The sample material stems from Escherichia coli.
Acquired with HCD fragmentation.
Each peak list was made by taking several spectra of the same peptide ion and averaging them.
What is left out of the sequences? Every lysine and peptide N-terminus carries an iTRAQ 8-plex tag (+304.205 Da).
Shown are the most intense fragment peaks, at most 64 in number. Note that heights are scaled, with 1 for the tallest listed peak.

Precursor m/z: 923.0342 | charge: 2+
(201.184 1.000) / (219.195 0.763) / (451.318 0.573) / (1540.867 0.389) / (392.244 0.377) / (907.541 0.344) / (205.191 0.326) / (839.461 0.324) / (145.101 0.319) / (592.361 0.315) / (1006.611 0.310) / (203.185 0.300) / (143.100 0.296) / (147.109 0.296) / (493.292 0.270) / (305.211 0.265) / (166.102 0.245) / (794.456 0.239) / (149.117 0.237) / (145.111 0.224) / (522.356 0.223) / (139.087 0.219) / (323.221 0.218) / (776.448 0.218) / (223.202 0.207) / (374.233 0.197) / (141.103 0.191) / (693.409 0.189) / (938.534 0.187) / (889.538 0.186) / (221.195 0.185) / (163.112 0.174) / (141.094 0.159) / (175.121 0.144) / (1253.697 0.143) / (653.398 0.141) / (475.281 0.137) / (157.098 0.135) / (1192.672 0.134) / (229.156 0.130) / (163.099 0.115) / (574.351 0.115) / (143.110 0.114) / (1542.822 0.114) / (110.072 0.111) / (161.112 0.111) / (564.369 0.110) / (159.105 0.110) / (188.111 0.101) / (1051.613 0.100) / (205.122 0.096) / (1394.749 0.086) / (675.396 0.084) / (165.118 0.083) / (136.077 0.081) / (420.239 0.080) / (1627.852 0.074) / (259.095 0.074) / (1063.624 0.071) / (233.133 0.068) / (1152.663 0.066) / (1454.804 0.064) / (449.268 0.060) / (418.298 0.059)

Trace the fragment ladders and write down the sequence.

The precursor ion at m/z 923.0342 carries charge 2+, so its neutral mass is 1844.054 Da.

y ladder as read from the C-terminus, with water plus a proton (19.018) as the base:
y1 451.318: +432.300 = K(+304.21)
y2 522.356: +71.038 = A
y3 653.398: +131.042 = M
y? 839.461: +186.063 = possibly W, or A + D, or E + G
y? 938.534: +99.073 = V
y? 1051.613: +113.079 = L/I
y? 1152.663: +101.050 = T
y? 1253.697: +101.034 = T
What is left from the last y ion to MH+: 591.36 = possibly M + R, after taking off the terminal +304.21

Here is the b series, read from the N-terminus and starting from a proton (1.007):
b1 392.244: +391.237 = S with the terminal +304.21
b2 493.292: +101.048 = T
b3 592.361: +99.069 = V
b4 693.409: +101.048 = T
b5 794.456: +101.047 = T
b6 907.541: +113.085 = L/I
b7 1006.611: +99.070 = V
b8 1063.624: +57.013 = G
b9 1192.672: +129.048 = E
b11 1394.749: +202.077 = possibly A + M, or C + V, or D + S, or T + T
Step from the last b ion to MH+ less water: 432.30 = K(+304.21)

Peptide matched to the spectrum: STVTTLVGEMAK, computed mass 1844.054 Da. The ladders do not distinguish L from I.

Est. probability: 0.99
Fragment annotation:
* 451.318 = y(1)
* 522.356 = y(2)
* 653.398 = y(3)
* 839.461 = y(5)
* 938.534 = y(6)
* 1051.613 = y(7)
* 1152.663 = y(8)
* 1253.697 = y(9)
* 392.244 = b(1)
* 493.292 = b(2)
* 592.361 = b(3)
* 693.409 = b(4)
* 794.456 = b(5)
* 907.541 = b(6)
* 1006.611 = b(7)
* 1063.624 = b(8)
* 1192.672 = b(9)
* 1394.749 = b(11)
* 475.281 = b(2)-H2O
* 574.351 = b(3)-H2O
* 675.396 = b(4)-H2O
* 776.448 = b(5)-H2O
* 889.538 = b(6)-H2O
* 564.369 = a(3)
* 305.211 = tag ion